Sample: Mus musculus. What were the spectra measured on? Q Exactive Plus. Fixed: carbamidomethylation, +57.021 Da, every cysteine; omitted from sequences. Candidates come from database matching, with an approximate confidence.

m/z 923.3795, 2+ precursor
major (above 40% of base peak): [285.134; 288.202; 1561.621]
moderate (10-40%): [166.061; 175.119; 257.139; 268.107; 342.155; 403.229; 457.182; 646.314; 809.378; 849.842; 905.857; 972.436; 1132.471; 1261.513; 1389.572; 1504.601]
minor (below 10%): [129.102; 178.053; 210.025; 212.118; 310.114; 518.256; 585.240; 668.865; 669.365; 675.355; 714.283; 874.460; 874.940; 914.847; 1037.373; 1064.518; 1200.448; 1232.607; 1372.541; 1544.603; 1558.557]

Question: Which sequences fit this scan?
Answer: FHGDQECYYQDDLR
Probability: 99%

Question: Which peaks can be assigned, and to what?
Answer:
y1: 175.119
a2: 257.139
b2: 285.134
y2: 288.202
int HGD: 310.114
b3: 342.155
y3: 403.229
b4: 457.182
y4: 518.256
b5: 585.240
y5: 646.314
b6: 714.283
y6: 809.378
y13^2: 849.842
y7: 972.436
b8: 1037.373
y8: 1132.471
b9: 1200.448
y9: 1261.513
y10-17: 1372.541
y10: 1389.572
y11: 1504.601
y12-17: 1544.603
b12: 1558.557
y12: 1561.621

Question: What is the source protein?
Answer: Transcription initiation factor TFIID subunit 5 (Taf5, Q8C092), residues 268 to 281.

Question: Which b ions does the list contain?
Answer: b2, b3, b4, b5, b6, b8, b9 and b12.